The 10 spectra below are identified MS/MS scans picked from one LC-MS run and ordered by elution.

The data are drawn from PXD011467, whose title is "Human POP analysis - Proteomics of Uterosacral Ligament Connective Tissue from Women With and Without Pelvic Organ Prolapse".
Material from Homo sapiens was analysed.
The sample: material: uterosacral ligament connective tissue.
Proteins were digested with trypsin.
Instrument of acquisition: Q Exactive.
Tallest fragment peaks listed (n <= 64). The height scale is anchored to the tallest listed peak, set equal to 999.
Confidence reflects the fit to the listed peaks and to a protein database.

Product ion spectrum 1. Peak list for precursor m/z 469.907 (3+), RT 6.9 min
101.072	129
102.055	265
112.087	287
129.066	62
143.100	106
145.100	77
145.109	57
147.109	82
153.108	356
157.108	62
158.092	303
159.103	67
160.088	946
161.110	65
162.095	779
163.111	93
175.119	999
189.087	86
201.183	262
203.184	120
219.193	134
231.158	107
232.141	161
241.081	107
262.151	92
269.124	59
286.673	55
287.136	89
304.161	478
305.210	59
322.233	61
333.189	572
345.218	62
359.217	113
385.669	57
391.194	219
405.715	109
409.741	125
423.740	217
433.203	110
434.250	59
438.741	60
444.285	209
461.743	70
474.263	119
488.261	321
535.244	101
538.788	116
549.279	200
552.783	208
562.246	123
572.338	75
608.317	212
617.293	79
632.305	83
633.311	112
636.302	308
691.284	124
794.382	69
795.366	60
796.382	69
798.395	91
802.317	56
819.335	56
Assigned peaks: y1 (175.119) | y2 (304.161) | y3 (433.203) | y4 (562.246) | y5 (691.284) | b1²⁺ (231.158) | b3²⁺ (359.217) | b4²⁺ (423.740) | b5²⁺ (488.261) | b6²⁺ (552.783) | y1-H2O (157.108) | y1-NH3 (158.092) | y2-NH3 (287.136) | y6-NH3 (802.317) | b2-NH3 (572.338) | b2-NH3²⁺ (286.673) | imm. Q (101.072) | imm. E (102.055) | imm. R-NH3 (112.087) | cleaved tag (305.210)
Leading candidate: [+304.2054]-RQQEEEER
Reliability: confident
Protein: Spectrin beta chain, non-erythrocytic 1 (SPTBN1, Q01082); Residues: 2089-2096

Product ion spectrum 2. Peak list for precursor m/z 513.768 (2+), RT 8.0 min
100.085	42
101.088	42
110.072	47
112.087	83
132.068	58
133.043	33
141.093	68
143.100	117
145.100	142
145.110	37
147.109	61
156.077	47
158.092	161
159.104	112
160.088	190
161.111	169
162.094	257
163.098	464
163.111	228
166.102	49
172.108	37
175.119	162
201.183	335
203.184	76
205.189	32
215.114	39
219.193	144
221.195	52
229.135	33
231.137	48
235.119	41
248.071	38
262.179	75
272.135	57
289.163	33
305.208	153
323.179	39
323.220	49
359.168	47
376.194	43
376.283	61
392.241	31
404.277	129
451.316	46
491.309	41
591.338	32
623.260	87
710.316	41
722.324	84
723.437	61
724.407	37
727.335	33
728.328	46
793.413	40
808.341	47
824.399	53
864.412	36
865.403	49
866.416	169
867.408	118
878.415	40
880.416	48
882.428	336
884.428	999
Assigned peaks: y1 (175.119) | y3 (289.163) | y4 (376.194) | y6 (623.260) | b1 (404.277) | b2 (491.309) | y1-NH3 (158.092) | y2-NH3 (215.114) | y3-NH3 (272.135) | y4-NH3 (359.168) | a1 (376.283) | imm. R-NH3 (112.087) | imm. C(cam) (133.043)
Leading candidate: [+304.2054]-VSC[+57.0215]SGGR
Reliability: probable
Protein: Collagen alpha-3(VI) chain (COL6A3, P12111); Residues: 1875-1881

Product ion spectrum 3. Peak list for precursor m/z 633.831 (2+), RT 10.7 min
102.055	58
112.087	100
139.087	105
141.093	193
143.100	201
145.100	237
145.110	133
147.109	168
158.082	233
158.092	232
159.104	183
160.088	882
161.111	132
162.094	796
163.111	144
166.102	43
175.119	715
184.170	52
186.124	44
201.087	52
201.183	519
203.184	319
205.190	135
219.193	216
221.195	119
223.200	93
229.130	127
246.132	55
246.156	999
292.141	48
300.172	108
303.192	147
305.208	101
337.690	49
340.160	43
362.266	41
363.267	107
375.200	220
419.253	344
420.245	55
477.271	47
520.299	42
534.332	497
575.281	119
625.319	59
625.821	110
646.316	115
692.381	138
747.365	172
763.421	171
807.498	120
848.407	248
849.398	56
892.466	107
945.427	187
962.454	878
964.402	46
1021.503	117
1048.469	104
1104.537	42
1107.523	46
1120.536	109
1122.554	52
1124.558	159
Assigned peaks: y1 (175.119) | y2 (246.156) | y3 (375.200) | y5 (575.281) | y6 (646.316) | y7 (747.365) | y8 (848.407) | b1 (419.253) | b2 (520.299) | b4 (692.381) | b5 (763.421) | b6 (892.466) | b7 (1021.503) | y1-NH3 (158.092) | y2-NH3 (229.130) | parent-NH3²⁺ (625.319) | imm. E (102.055) | imm. R-NH3 (112.087)
Leading candidate: [+304.2054]-NTTAAEEAR
Reliability: confident
Protein: Importin-5 (IPO5, O00410); Residues: 51-59

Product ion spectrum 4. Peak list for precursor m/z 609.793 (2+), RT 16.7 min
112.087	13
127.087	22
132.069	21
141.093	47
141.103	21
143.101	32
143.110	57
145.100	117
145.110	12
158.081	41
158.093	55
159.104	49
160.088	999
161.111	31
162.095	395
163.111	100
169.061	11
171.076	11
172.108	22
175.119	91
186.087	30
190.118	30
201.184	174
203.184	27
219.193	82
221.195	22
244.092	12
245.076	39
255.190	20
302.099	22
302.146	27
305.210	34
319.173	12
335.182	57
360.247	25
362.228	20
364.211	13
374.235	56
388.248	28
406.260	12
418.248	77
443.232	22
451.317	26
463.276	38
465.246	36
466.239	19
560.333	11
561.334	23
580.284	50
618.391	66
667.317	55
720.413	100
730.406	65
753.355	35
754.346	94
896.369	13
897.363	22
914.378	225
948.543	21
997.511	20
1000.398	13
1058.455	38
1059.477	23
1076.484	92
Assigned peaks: y1 (175.119) | y3 (319.173) | y4 (466.239) | y6 (580.284) | y7 (667.317) | y8 (754.346) | b1 (465.246) | b5 (753.355) | y1-NH3 (158.093) | y3-NH3 (302.146) | imm. R-NH3 (112.087)
Leading candidate: [+304.2054]-C[+57.0215]SSGGFGSR
Reliability: probable
Protein: Keratin, type II cytoskeletal 4 (KRT4, P19013); Residues: 42-50

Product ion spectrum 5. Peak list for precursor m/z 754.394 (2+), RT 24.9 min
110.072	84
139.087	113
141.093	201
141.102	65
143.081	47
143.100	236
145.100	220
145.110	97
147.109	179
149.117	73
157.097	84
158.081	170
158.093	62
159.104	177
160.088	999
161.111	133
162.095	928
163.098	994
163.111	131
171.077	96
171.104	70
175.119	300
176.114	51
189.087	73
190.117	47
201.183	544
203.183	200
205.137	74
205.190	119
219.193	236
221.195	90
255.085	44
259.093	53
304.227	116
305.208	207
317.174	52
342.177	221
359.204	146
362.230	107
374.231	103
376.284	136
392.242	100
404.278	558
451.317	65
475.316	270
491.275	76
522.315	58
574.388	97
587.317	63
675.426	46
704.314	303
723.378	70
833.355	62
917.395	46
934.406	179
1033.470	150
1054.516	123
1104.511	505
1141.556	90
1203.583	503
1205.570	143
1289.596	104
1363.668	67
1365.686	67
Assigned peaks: y1 (175.119) | y3 (359.204) | y6 (704.314) | y7 (833.355) | y8 (934.406) | y9 (1033.470) | y10 (1104.511) | b1 (404.278) | b2 (475.316) | b3 (574.388) | b4 (675.426) | y1-NH3 (158.093) | y3-NH3 (342.177) | a1 (376.284)
Leading candidate: [+304.2054]-VAVTEGC[+57.0215]QPSR
Reliability: confident
Protein: Filamin-B (FLNB, O75369); Residues: 1320-1330

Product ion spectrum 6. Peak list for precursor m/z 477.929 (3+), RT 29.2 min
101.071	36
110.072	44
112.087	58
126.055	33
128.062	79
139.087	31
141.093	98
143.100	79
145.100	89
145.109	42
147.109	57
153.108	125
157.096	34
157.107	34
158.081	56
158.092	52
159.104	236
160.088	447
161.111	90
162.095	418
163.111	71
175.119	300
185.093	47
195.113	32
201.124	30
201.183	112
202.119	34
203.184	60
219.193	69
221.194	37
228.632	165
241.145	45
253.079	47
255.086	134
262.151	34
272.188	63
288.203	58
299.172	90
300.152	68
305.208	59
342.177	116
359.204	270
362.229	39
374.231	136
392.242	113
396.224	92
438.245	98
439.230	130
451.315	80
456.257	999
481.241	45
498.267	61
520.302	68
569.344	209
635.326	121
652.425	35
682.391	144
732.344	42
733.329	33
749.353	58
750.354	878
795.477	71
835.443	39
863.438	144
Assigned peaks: y1 (175.119) | y2 (262.151) | y3 (359.204) | y4 (456.257) | y4²⁺ (228.632) | y5 (569.344) | b1 (392.242) | b2 (520.302) | b3 (635.326) | b4 (750.354) | b5 (863.438) | y1-H2O (157.107) | y1-NH3 (158.092) | y3-NH3 (342.177) | y4-H2O (438.245) | y4-NH3 (439.230) | b4-H2O (732.344) | b4-NH3 (733.329) | a5 (835.443) | int(PS-CO) (157.096) | int(PS) (185.093) | int(PP) (195.113) | imm. Q (101.071) | imm. R-NH3 (112.087)
Leading candidate: [+304.2054]-SQDDIIPPSR
Reliability: confident
Protein: Collagen alpha-1(XIV) chain (COL14A1, Q05707); Residues: 271-280

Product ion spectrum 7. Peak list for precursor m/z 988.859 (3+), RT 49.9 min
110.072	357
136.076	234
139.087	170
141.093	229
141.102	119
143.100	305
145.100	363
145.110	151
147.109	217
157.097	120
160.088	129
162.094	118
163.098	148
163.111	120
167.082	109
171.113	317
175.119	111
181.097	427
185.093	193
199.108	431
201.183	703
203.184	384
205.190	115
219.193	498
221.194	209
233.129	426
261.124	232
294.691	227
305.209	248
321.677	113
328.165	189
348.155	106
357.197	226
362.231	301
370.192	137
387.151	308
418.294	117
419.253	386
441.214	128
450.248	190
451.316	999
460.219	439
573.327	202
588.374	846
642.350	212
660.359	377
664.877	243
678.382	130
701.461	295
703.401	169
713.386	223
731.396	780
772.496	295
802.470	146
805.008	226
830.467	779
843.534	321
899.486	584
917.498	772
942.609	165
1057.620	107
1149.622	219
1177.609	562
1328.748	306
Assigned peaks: y1 (451.316) | y2 (588.374) | y2²⁺ (294.691) | y3 (701.461) | y4 (772.496) | y5 (843.534) | y6 (942.609) | y7 (1057.620) | y10 (1328.748) | y10²⁺ (664.877) | b1 (362.231) | b2 (419.253) | b4 (573.327) | b5 (660.359) | b6 (731.396) | b7 (830.467) | b8 (917.498) | b10 (1177.609) | b5-H2O (642.350) | b6-H2O (713.386) | b8-H2O (899.486) | a6 (703.401) | a7 (802.470) | a10 (1149.622) | int(SP-CO) (157.097) | int(SP-H2O) (167.082) | int(AV) (171.113) | int(PT-H2O) (181.097) | int(SP) (185.093) | int(PT) (199.108) | int(PY-CO) (233.129) | int(PY) (261.124) | int(SPY) (348.155) | int(PSSD) (387.151) | int(PTFN) (460.219) | imm. H (110.072) | imm. Y (136.076) | cleaved tag (305.209)
Leading candidate: [+304.2054]-GGPGSAVSPYPTFNPSSDVAALHK[+304.2054]
Reliability: confident
Protein: Annexin A1 (ANXA1, P04083); Residues: 30-53

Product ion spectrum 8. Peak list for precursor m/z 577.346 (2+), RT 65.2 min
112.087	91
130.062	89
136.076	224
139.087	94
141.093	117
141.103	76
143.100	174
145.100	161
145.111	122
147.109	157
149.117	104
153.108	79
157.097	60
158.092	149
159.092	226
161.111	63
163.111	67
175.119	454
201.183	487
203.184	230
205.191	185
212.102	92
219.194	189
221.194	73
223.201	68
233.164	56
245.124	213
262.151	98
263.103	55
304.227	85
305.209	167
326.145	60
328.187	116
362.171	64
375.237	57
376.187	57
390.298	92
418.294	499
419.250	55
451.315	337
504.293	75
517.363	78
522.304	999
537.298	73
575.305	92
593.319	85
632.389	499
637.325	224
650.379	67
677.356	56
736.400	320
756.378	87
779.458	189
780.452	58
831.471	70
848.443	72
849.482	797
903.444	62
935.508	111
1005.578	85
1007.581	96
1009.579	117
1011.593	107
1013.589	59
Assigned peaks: y1 (175.119) | y2 (262.151) | y3 (375.237) | y4 (522.304) | y5 (637.325) | y6 (736.400) | b1 (418.294) | b2 (517.363) | b3 (632.389) | b4 (779.458) | y1-NH3 (158.092) | y2-NH3 (245.124) | y4-H2O (504.293) | a1 (390.298) | int(VDF) (362.171) | int(DFL) (376.187) | imm. R-NH3 (112.087)
Leading candidate: [+304.2054]-LVDFLSR
Reliability: confident
Protein: Collagen alpha-3(VI) chain (COL6A3, P12111); Residues: 2698-2704

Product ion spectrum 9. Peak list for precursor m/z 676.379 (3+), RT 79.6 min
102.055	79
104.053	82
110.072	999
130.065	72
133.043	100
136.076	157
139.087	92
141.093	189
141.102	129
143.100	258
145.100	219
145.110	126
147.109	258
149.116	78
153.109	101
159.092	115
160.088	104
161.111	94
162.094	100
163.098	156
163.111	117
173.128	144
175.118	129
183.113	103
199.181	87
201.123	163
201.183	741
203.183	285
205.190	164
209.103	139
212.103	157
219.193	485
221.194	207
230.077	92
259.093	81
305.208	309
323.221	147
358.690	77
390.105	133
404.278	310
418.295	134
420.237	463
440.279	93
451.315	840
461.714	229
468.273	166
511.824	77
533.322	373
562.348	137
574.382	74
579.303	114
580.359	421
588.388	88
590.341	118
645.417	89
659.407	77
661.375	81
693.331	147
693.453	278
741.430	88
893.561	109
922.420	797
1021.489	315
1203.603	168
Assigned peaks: y1 (451.315) | y2 (580.359) | y5 (893.561) | b1 (420.237) | b2 (533.322) | b5 (922.420) | b6 (1021.489) | y2-H2O (562.348) | b8-H2O (1203.603) | int(C[+57.0215]ND) (390.105) | imm. E (102.055) | imm. C(cam) (133.043)
Leading candidate: [+304.2054]-DIC[+57.0215]NDVLSLLEK[+304.2054]
Reliability: confident
Protein: 14-3-3 protein zeta/delta (YWHAZ, P63104); Residues: 92-103

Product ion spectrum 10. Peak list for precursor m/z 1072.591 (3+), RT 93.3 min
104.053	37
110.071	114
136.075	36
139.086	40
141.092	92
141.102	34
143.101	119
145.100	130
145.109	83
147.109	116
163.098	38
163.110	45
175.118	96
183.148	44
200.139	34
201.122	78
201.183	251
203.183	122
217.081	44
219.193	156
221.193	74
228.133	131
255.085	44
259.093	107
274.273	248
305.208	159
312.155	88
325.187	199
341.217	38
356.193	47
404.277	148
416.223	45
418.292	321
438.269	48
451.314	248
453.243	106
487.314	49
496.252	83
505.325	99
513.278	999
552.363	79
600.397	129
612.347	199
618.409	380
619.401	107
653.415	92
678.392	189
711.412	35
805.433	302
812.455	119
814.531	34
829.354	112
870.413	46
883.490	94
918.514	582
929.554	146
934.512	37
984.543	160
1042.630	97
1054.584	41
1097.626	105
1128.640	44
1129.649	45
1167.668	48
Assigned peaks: y1 (451.314) | y2 (552.363) | y3 (653.415) | y7 (1054.584) | y8 (1167.668) | b1 (418.292) | b2 (505.325) | b3 (618.409) | b5 (814.531) | b6 (929.554) | b7 (1042.630) | b8 (1129.649) | b2-H2O (487.314) | b3-H2O (600.397) | int(PVD) (312.155) | int(LNI) (341.217) | imm. M (104.053) | cleaved tag (305.208)
Leading candidate: [+304.2054]-ISIPVDISDSDMMLNIINSSITTK[+304.2054]
Reliability: probable
Protein: T-complex protein 1 subunit gamma (CCT3, P49368); Residues: 140-163